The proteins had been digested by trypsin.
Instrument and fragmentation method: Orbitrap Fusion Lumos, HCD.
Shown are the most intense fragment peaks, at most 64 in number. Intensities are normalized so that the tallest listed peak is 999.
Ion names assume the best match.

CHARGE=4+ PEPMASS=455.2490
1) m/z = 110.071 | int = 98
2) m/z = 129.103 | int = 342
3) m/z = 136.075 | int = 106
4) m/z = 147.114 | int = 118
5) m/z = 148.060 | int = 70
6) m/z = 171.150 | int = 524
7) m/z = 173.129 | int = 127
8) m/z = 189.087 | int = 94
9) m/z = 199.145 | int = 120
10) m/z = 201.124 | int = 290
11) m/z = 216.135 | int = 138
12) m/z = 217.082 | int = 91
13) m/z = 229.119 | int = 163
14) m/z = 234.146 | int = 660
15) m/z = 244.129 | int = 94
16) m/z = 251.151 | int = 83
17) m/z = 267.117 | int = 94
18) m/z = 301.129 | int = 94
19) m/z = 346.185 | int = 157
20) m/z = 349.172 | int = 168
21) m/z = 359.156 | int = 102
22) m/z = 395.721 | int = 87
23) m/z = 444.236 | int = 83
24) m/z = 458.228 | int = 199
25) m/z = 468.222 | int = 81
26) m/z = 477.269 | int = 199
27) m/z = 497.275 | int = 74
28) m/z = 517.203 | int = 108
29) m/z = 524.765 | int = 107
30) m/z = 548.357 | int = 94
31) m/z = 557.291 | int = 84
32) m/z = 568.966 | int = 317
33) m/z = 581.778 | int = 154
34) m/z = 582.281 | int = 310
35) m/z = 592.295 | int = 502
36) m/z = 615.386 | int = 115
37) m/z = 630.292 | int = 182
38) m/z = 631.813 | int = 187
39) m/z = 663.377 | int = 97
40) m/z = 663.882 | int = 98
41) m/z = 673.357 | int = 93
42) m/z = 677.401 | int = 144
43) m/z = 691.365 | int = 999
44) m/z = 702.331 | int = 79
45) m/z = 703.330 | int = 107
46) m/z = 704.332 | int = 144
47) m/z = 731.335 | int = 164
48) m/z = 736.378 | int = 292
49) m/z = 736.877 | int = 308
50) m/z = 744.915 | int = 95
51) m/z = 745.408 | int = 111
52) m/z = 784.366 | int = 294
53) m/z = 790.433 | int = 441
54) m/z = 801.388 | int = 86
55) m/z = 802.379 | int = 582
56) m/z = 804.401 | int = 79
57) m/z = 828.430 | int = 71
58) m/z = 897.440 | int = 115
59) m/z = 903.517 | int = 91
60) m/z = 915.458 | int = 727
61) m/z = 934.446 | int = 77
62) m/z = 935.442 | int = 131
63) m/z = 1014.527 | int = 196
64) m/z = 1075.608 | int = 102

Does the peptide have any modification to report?
No, there is none to report.

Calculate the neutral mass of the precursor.
1816.967 Da [(m/z − 1.00728) × 4].

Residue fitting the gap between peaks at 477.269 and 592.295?
Gap of 115.026 observed, consistent with residue mass 115.027 for aspartate (D).

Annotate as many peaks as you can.
147.11  y1 +K
234.15  y2 +S
349.17  y3 +D
477.27  y4 +K
592.30  y5 +D
691.37  y6 +V
346.19  y6++
790.43  y7 +V
395.72  y7++
903.52  y8 +L
1075.61  y10 +TA
663.38  y12++ +HL
744.92  y13++ +Y
568.97  y15+++ +SE
201.12  b2 +IS
630.29  b5 +EYH
915.46  b8 +LTA
458.23  b8++
129.10  y1-H2O
216.14  y2-H2O
673.36  y6-H2O
173.13  a2
171.15  VV-CO internal
189.09  SE-CO internal
199.15  VV internal
217.08  SE internal
244.13  DK internal
251.15  HL internal
301.13  YH internal
359.16  DKD internal
517.20  SEYH internal
110.07  imm H
136.08  imm Y
663.88  y12++ isotope

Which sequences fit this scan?
ISEYHLTALVVDKDSK
Reliability: confident

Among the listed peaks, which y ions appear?
y1, y2, y3, y4, y5, y6, y7, y8, y10, y12, y13 and y15.

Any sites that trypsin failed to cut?
The peptide has 1, after K13.